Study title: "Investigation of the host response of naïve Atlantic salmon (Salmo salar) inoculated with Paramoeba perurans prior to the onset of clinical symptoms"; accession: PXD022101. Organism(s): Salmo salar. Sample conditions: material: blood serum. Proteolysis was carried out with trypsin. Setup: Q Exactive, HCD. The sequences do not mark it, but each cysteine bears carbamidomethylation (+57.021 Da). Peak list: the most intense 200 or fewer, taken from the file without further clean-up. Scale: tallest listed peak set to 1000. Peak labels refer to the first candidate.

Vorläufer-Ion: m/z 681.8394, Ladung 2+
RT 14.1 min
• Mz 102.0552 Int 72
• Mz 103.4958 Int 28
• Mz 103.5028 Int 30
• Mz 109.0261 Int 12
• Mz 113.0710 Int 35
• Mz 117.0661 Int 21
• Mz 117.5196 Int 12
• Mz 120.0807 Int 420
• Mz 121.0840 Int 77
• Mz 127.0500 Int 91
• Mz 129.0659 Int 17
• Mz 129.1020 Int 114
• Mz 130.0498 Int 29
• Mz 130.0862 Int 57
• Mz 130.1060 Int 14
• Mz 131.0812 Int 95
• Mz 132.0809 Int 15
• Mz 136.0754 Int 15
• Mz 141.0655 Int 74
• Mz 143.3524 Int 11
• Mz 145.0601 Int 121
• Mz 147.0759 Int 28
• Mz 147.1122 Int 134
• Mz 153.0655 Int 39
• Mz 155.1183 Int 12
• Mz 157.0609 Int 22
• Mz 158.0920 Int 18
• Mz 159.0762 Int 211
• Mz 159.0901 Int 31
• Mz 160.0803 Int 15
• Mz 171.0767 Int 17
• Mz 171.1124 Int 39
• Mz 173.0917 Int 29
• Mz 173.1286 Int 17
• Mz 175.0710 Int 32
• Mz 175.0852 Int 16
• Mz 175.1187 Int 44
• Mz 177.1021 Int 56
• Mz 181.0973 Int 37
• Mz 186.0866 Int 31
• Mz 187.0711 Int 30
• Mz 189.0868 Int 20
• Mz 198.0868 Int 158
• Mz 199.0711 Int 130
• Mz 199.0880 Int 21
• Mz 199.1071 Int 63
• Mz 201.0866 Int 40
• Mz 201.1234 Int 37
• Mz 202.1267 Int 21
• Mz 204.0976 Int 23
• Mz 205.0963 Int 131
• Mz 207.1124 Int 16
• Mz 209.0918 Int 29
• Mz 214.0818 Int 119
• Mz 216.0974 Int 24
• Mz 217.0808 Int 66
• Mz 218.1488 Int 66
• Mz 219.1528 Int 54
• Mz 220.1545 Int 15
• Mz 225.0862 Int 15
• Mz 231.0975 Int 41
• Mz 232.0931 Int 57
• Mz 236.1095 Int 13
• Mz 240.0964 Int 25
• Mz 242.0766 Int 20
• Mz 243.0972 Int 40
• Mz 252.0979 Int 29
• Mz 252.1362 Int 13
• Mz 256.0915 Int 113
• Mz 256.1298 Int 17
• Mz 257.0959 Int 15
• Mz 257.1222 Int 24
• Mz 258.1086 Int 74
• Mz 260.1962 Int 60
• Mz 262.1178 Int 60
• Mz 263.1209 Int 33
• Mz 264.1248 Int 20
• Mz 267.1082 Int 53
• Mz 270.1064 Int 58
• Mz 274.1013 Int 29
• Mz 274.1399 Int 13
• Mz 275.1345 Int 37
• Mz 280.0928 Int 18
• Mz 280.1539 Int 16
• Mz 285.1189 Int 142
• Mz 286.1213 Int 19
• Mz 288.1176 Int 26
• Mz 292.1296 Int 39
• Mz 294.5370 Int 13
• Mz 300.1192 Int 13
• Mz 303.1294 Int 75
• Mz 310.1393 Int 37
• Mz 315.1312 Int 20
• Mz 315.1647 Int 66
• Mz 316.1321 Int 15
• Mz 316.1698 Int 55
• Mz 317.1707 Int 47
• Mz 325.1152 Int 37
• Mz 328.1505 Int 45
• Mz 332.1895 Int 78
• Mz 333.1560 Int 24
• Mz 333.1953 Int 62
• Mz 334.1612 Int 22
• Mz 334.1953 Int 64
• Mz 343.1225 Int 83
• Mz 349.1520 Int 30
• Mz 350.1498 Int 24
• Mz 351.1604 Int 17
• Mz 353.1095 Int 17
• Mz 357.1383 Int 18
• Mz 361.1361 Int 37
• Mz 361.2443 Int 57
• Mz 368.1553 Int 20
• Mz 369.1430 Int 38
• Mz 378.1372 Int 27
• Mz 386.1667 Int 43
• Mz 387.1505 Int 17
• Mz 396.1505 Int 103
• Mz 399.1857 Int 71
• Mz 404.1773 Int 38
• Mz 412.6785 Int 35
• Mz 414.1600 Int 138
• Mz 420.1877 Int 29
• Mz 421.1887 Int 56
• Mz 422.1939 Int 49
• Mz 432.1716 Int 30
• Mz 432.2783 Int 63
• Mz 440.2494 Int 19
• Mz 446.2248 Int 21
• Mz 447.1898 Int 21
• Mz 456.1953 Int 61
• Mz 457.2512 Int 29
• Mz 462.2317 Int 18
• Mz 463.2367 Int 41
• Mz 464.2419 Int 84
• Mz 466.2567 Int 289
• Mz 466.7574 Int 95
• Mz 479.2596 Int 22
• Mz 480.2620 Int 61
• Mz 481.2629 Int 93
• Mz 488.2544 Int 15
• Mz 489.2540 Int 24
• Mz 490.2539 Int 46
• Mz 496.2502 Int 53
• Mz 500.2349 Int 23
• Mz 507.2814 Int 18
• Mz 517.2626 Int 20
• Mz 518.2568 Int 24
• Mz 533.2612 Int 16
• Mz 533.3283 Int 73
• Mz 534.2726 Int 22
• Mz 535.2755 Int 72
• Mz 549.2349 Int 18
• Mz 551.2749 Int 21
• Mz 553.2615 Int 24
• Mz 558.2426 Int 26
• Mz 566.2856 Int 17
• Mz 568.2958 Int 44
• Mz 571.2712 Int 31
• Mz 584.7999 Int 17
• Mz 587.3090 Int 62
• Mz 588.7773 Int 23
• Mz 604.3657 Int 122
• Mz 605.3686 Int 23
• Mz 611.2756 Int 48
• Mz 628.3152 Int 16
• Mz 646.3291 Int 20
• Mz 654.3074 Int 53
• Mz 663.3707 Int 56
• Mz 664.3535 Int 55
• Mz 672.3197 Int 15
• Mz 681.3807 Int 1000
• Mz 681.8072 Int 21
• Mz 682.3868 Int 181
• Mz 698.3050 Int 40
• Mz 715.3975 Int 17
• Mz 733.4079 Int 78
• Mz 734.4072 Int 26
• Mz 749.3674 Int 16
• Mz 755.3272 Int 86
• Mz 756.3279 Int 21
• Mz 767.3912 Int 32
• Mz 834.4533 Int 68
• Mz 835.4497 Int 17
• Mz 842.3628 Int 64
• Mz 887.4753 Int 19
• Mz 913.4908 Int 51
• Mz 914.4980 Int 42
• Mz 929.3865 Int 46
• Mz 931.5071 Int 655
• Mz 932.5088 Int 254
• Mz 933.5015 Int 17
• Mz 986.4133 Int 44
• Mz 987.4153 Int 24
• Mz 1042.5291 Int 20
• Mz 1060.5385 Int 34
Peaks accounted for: 147.11 -> y1 | 260.20 -> y2 | 361.24 -> y3 | 432.28 -> y4 | 533.33 -> y5 | 604.37 -> y6 | 733.41 -> y7 | 834.45 -> y8 | 931.51 -> y9 | 466.26 -> y9^2 | 159.08 -> b2 | 216.10 -> b3 | 303.13 -> b4 | 432.17 -> b5 | 129.10 -> y1-H2O | 130.09 -> y1-NH3 | 715.40 -> y7-H2O | 913.49 -> y9-H2O | 457.25 -> y9-H2O^2 | 141.07 -> b2-H2O | 198.09 -> b3-H2O | 285.12 -> b4-H2O | 414.16 -> b5-H2O | 131.08 -> a2 | 275.13 -> a4 | 404.18 -> a5 | 214.08 -> SGS-H2O internal | 232.09 -> SGS internal | 256.09 -> GSE-H2O internal | 256.13 -> TAT-H2O internal | 274.10 -> GSE internal | 274.14 -> TAT internal | 310.14 -> EPT-H2O internal | 328.15 -> EPT internal | 361.14 -> SGSE internal | 399.19 -> PTEA internal | 500.23 -> PTEAT internal | 571.27 -> PTEATA internal | 102.06 -> imm(E) | 130.11 -> y1-H2O isotope | 160.08 -> b2 isotope | 199.09 -> b3-H2O isotope | 257.10 -> GSE-H2O internal isotope | 286.12 -> b4-H2O isotope | 466.76 -> y9^2 isotope | 605.37 -> y6 isotope | 734.41 -> y7 isotope | 835.45 -> y8 isotope | 914.50 -> y9-H2O isotope | 932.51 -> y9 isotope
Sequence: ASGSEPTEATATLK 99%
Precursor error: -2.3 ppm; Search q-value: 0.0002; Protein: Apolipoprotein B-100 (apoba, A0A1S3SQ44); Measured neutral mass: 1361.664 Da; Order not fixed by the main ion series: A1-S2